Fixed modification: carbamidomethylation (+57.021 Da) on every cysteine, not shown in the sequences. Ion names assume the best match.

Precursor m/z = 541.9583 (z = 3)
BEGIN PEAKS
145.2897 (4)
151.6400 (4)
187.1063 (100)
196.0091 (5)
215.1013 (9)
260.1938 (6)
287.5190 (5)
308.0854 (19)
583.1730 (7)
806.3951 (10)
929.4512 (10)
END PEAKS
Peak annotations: 187.1063 [b(2)]
Shortlist:
  SVLDLVNYFLSPEK 60%
Precursor neutral mass: 1622.853 Da

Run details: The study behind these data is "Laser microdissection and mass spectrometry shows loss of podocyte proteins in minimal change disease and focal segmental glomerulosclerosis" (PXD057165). Species: Homo sapiens. Sample conditions: material: kidney glomeruli (laser-microdissected, FFPE biopsy); clinical group: primary focal segmental glomerulosclerosis. The digesting enzyme was trypsin. Measured on Q Exactive.